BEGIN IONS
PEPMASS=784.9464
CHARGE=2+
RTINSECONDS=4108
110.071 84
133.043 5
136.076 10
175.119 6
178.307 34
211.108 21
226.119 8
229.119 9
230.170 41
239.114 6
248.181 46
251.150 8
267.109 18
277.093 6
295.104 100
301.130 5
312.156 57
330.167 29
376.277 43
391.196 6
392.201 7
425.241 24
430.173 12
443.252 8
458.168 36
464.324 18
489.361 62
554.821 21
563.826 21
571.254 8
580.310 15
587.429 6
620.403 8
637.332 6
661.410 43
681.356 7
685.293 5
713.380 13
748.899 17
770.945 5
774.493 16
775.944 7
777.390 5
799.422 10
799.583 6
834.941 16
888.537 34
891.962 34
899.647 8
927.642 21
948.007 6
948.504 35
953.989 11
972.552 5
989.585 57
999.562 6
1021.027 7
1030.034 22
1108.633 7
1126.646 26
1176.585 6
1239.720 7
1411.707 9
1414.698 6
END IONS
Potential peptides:
1. [Acetyl]-SVTLHTNLGDIK[TMT6plex], probability 99%
Elemental formula: C66[13C]4H118N17[15N]O22
Calculated mass: 1567.8773 Da
Bonds covered: 9 of 11
From protein: Peptidyl-prolyl cis-trans isomerase CYP18-1 (CYP18-1, Q9LPC7)
Residues: 2-13
Organism: Arabidopsis thaliana
Residues whose order the peaks leave open: S1-V2, G9-D10
Peak assignments: 110.071 [immonium H], 489.361 [y2], 989.585 [y7], 312.156 [b3-H2O], 661.410 [y4], 376.277 [y1], 230.170 [cleaved tag], 888.537 [y6], 330.167 [b3], 1126.646 [y8], 425.241 [b4-H2O], 563.826 [y8 2+], 554.821 [y8-H2O 2+], 211.108 [b2-H2O], 774.493 [y5], 580.310 [b5], 229.119 [b2], 251.150 [LH internal], 443.252 [b4], 775.944 [prec-H2O 2+], 681.356 [b6], 1239.720 [y9], 1108.633 [y8-H2O], 239.114 [HT internal], 1176.585 [b11-NH3], 777.390 [b7-H2O], 972.552 [y7-NH3]

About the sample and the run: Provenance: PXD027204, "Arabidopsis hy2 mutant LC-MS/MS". organism=Arabidopsis thaliana. Digestion enzyme: trypsin. How were the spectra acquired? On Orbitrap Fusion Lumos, using HCD.